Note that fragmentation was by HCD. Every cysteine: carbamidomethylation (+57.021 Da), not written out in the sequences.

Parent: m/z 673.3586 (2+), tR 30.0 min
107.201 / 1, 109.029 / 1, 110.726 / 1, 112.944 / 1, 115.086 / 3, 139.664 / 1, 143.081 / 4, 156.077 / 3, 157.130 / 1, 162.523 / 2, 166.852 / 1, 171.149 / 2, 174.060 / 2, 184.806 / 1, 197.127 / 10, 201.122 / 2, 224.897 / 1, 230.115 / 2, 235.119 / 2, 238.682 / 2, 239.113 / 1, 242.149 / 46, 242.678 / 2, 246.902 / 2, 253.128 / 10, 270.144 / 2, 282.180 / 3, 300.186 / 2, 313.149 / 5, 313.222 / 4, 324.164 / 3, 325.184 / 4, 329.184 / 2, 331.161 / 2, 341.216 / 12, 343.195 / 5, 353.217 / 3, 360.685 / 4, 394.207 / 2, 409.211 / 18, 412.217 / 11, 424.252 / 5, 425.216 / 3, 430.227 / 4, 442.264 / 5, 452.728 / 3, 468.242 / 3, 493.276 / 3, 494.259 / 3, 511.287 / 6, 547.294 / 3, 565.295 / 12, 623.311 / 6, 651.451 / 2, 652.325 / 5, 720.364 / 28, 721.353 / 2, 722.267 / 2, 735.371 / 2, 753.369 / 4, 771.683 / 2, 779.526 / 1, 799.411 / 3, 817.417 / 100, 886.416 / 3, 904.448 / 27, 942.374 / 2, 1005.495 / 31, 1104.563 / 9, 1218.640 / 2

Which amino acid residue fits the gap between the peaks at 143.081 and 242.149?
The residue matching the gap of 99.068 is valine (V), residue mass 99.068.

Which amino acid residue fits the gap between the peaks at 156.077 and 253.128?
Here the gap is 97.051, a match for proline (P) with its residue mass of 97.053.

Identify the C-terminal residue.
H, histidine.

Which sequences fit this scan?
{"AAVVTSPPPTTAPH": "99%"}

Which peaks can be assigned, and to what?
817.42 y8; 242.15 b3; 1005.50 y10; 720.36 y7; 904.45 y9; 409.21 y8^2+; 565.30 internal PPPTTA; 341.22 b4; 253.13 y2; 1104.56 y11; 623.31 y6; 511.29 b6-H2O; 424.25 b5-H2O; 442.26 b5; 143.08 b2; 313.22 a4; 360.69 y7^2+; 468.24 internal PPTTA; 425.22 y4; 324.16 y3; 156.08 y1; 494.26 internal PPPTT; 452.73 y9^2+; 115.09 a2; 799.41 y8-H2O; 201.12 internal VT; 270.14 internal TAP; 235.12 y2-H2O

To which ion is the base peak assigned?
The peak at m/z 817.417 is y8: the last 8 residues (PPPTTAPH), charge 1+.

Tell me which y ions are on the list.
y1, y2, y3, y4, y6, y7, y8, y9, y10 and y11.

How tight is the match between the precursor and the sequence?
From the calculated m/z, 673.3592, an error of -0.8 ppm follows.